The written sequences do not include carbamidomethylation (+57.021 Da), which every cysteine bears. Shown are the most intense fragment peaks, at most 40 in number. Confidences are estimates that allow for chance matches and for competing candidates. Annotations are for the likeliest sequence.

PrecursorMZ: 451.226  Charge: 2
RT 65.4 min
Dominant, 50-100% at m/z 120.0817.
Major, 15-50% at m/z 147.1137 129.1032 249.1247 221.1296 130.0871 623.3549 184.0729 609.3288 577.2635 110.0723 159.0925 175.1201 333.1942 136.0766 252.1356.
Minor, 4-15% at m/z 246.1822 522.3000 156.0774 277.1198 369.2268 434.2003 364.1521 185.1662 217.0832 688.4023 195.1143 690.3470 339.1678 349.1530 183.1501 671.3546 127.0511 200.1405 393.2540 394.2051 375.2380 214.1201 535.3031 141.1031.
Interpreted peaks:
y1-18	129.1032
y1-17	130.0871
y1	147.1137
immonium W	159.0925
y2	333.1942
y6^2	394.2051
y4	577.2635
y5	690.3470
Candidate peptides:
#1 NPLDEWK | 99%
PTMs: none
Intensity explained: 26%
Bonds covered: 5 of 6
Order not shown by the fragments: D4-E5

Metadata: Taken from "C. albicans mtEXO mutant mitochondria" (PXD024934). The sample derives from Candida albicans. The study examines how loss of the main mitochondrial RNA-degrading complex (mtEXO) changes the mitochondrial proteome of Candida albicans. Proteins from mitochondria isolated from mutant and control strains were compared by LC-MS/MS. Experimental condition: material: isolated mitochondria; extract: FASP trypsin digest. Proteins were proteolysed with trypsin. Fragmentation: HCD; instrument: LTQ Orbitrap Elite.